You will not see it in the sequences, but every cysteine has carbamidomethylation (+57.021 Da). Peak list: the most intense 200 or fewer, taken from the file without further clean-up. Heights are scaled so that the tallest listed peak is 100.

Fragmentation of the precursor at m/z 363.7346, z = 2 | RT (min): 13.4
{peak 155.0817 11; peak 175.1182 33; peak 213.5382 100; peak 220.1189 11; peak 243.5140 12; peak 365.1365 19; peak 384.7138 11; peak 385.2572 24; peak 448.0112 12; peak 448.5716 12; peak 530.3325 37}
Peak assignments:
175.1182  y(1) +R
530.3325  y(5)
Peptide matches: {"VPGIGKR": 0.85}
Molecular formula: C32H59N11O8 | Precursor error: -0.2 ppm | Matched intensity: 25% | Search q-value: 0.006 | Protein match: Holliday junction branch migration complex subunit RuvA (ruvA, P9WGW3) | Protein positions: 112-118 | Species: Mycobacterium tuberculosis | Order taken from the database: V1-P2, G3-K6

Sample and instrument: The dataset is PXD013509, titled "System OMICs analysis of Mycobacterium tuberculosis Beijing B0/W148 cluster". Sample origin: Mycobacterium tuberculosis. Protein cleavage by trypsin. The peptides were measured on Q Exactive.